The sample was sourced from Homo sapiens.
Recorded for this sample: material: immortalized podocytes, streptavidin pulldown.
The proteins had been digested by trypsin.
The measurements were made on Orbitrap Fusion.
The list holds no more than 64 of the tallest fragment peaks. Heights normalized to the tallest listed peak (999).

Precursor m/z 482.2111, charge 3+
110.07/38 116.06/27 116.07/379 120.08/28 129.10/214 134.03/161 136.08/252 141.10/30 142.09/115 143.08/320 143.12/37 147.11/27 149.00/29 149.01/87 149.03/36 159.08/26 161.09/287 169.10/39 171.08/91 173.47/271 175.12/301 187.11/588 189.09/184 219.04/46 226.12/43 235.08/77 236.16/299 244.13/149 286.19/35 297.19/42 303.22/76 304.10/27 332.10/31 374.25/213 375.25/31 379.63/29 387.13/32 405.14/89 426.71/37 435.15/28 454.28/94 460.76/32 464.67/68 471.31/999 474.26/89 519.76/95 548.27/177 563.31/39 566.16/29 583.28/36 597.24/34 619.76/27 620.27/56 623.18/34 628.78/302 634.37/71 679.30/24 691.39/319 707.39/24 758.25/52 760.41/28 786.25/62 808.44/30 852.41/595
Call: STC[+58.0055]GK[+58.0055]C[+58.0055]GYPAKR
Confidence: medium
Observed mass: 1443.611 Da
Peak assignments: 136.08 (imm(Y)), 141.10 (internal PA-CO), 161.09 (a2), 169.10 (internal PA), 171.08 (b2-H2O), 175.12 (y1), 189.09 (b2), 219.04 (internal C[+58.0055]G), 236.16 (y4²⁺), 244.13 (internal GK[+58.0055]), 286.19 (y2-NH3), 297.19 (internal PAK), 303.22 (y2), 332.10 (b3-H2O), 374.25 (y3), 405.14 (internal C[+58.0055]GK[+58.0055]), 426.71 (y7²⁺), 454.28 (y4-NH3), 471.31 (y4), 519.76 (y8²⁺), 548.27 (y9²⁺), 566.16 (internal C[+58.0055]GK[+58.0055]C[+58.0055]), 620.27 (y10-NH3²⁺), 628.78 (y10²⁺), 634.37 (y5), 679.30 (y11²⁺), 691.39 (y6), 852.41 (y7)